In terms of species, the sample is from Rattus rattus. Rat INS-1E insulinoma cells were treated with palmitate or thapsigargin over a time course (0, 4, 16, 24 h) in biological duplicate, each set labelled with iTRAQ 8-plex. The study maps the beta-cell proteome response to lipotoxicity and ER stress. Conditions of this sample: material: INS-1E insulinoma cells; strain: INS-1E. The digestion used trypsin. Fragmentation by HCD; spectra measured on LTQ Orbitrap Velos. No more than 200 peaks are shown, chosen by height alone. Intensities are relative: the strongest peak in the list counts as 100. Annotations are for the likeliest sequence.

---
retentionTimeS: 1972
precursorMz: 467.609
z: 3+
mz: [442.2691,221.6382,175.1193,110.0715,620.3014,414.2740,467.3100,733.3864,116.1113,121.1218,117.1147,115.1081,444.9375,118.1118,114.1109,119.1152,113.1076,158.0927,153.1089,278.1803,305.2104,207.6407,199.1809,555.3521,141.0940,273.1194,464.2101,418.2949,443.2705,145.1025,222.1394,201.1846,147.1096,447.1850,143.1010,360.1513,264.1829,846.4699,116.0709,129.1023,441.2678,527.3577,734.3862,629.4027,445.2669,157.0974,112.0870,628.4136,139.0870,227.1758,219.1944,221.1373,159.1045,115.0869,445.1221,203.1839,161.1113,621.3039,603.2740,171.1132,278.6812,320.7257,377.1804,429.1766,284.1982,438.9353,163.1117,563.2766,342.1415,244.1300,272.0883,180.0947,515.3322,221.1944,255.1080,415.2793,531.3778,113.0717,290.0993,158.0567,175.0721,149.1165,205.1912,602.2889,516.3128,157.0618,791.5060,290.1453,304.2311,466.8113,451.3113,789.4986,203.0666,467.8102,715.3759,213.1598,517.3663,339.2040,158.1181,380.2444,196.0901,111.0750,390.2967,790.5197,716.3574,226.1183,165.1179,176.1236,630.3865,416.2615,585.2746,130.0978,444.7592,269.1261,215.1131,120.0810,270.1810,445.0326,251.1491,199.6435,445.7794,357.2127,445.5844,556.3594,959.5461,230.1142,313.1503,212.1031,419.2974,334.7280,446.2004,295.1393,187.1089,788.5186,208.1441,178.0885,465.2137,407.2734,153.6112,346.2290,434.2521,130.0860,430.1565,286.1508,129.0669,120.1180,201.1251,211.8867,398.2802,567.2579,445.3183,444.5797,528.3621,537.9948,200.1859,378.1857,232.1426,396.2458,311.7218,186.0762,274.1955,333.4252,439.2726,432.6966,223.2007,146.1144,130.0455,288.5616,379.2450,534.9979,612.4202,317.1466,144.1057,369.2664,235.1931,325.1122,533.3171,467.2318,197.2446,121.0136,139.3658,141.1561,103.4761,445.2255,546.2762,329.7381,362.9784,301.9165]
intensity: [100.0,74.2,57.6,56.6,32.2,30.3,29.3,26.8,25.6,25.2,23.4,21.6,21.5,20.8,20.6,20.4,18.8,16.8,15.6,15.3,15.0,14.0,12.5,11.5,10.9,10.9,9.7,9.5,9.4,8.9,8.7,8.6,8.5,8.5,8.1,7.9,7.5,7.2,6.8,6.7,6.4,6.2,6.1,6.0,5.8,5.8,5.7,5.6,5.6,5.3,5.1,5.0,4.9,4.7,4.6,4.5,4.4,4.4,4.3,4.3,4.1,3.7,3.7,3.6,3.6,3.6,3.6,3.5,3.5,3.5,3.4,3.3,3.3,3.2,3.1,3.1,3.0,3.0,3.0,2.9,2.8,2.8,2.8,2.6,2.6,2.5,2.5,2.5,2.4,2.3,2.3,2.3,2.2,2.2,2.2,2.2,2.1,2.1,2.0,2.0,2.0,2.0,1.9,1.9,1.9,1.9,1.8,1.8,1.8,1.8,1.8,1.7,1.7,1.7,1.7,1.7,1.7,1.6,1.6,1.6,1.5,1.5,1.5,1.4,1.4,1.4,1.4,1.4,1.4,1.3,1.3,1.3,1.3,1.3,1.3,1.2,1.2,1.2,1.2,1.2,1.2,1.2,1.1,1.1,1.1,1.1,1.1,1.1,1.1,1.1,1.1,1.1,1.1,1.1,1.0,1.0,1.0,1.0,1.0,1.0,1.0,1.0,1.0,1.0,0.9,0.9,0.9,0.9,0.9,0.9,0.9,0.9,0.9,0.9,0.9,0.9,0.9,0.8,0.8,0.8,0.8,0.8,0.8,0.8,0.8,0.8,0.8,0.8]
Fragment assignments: 110.07 (imm H); 111.08 (imm H iso1); 112.09 (imm R-NH3); 113.11 (reporter ion); 114.11 (reporter ion); 115.11 (reporter ion); 116.11 (reporter ion); 117.11 (reporter ion); 118.11 (reporter ion); 119.12 (reporter ion); 120.12 (reporter ion); 121.12 (reporter ion); 129.10 (internal GV-CO); 157.06 (internal SS-H2O); 157.10 (internal GV); 158.09 (y1-NH3+); 171.11 (internal IG); 175.07 (internal SS); 175.12 (y1+); 176.12 (y1+ iso1); 187.11 (internal VS); 199.18 (internal LI-CO); 200.19 (internal LI-CO iso1); 203.07 (internal SD); 221.64 (b1++); 222.14 (b1++ iso1); 226.12 (internal GVS-H2O); 227.18 (internal LI); 244.13 (internal GVS); 270.18 (internal IGV); 272.09 (internal SSD-H2O); 273.12 (y2-NH3+); 278.18 (b2++); 278.68 (b2++ iso1); 284.20 (internal IIG); 290.10 (internal SSD); 290.15 (y2+); 305.21 (whole tag); 334.73 (b3++); 357.21 (internal IGVS); 360.15 (y3-NH3+); 377.18 (y3+); 378.19 (y3+ iso1); 414.27 (a1+); 415.28 (a1+ iso1); 442.27 (b1+); 443.27 (b1+ iso1); 446.20 (y4-H2O+); 447.19 (y4-NH3+); 464.21 (y4+); 465.21 (y4+ iso1); 527.36 (a2+); 528.36 (a2+ iso1); 555.35 (b2+); 556.36 (b2+ iso1); 563.28 (y5+); 602.29 (y6-H2O+); 603.27 (y6-NH3+); 620.30 (y6+); 621.30 (y6+ iso1); 715.38 (y7-H2O+); 716.36 (y7-NH3+); 733.39 (y7+); 734.39 (y7+ iso1); 846.47 (y8+); 959.55 (y9+)
Putative peptide: (itraq8)-HLIIGVSSDR
Certainty: near certain
PTMs: an iTRAQ 8-plex tag on the N-terminus; Share of listed intensity explained: 68%; Bonds covered: 9 of 9; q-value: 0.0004